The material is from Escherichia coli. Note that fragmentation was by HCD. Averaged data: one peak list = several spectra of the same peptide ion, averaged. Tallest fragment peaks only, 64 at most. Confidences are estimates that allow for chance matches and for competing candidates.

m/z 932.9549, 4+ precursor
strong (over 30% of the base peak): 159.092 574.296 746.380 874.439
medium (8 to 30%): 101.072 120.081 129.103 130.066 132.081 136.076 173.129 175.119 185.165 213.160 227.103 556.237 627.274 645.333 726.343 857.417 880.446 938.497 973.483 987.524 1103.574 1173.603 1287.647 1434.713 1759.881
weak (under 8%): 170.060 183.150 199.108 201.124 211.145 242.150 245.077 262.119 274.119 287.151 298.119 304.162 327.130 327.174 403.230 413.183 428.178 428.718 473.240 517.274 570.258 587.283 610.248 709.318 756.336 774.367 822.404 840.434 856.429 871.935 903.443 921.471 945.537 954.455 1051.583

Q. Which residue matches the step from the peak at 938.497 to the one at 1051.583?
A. A difference of 113.086 is observed; it matches leucine or isoleucine (L/I), residue mass 113.084.

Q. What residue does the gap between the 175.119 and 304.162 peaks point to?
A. The interval measures 129.043 and matches glutamate (E), residue mass 129.043.

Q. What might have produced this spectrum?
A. VLPDNTQAVIDESSWQWPEVFNWLQTAGNVER [firm, 99%]

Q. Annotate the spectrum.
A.
101.072 → immonium Q
120.081 → immonium F
159.092 → immonium W
175.119 → y1
183.150 → int LP-CO
185.165 → a2
199.108 → int PE-CO
211.145 → int LP
213.160 → b2
227.103 → int PE
242.150 → int LQ
245.077 → int DE
262.119 → int FN
274.119 → int SW
304.162 → y2
327.130 → int PDN
403.230 → y3
413.183 → int WPE
428.178 → int PDNT
428.718 → y8-H2O++
473.240 → int PEVF
517.274 → y4
556.237 → int PDNTQ
574.296 → y5
587.283 → int PEVFN
627.274 → int PDNTQA
645.333 → y6
746.380 → y7
822.404 → b8-NH3
856.429 → y8-H2O
857.417 → y8-NH3
871.935 → y15-NH3++
874.439 → y8
880.446 → y15++
921.471 → b9-NH3
938.497 → b9
973.483 → y16++
987.524 → y9
1051.583 → b10
1173.603 → y10
1287.647 → y11
1434.713 → y12
1759.881 → y15